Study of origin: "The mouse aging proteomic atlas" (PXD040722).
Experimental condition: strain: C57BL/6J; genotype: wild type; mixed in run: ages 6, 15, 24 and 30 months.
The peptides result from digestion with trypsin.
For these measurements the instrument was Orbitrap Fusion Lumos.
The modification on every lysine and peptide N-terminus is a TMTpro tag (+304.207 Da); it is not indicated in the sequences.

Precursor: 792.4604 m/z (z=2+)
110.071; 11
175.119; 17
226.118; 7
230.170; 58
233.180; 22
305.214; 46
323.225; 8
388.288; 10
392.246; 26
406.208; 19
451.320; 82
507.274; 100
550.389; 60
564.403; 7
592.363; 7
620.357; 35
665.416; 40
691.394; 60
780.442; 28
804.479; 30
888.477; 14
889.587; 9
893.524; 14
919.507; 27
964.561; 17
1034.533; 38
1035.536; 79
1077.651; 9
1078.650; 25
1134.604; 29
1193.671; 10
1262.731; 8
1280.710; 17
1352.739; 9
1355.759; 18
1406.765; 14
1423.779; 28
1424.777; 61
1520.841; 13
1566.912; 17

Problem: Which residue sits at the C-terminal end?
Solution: Lysine (K)

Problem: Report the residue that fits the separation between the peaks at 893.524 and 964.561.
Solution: The peaks are 71.037 apart, matching alanine (A) with residue mass 71.037.

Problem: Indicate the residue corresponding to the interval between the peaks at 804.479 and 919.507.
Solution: That is a gap of 115.028, so it matches aspartate (D) (residue mass 115.027).

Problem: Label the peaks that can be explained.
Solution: y1 +K 451.32; y2 +V 550.39; y3 +D 665.42; y4 +D 780.44; y5 +I 893.52; y6 +A 964.56; y7 +I 1077.65; b1 +S 392.25; b2 +D 507.27; b3 +I 620.36; b4 +A 691.39; b5 +I 804.48; b6 +D 919.51; b7 +D 1034.53; a3 592.36; intact tag 305.21

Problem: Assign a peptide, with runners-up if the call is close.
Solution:
#1 SDIAIDDVK, 99%

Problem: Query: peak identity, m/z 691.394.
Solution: It is b4 at m/z 691.394: the first 4 residues (SDIA), charge 1+.

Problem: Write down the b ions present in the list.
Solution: b1, b2, b3, b4, b5, b6 and b7.

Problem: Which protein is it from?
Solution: MAM domain-containing protein 2 (Mamdc2, Q8CG85), residues 650 to 658.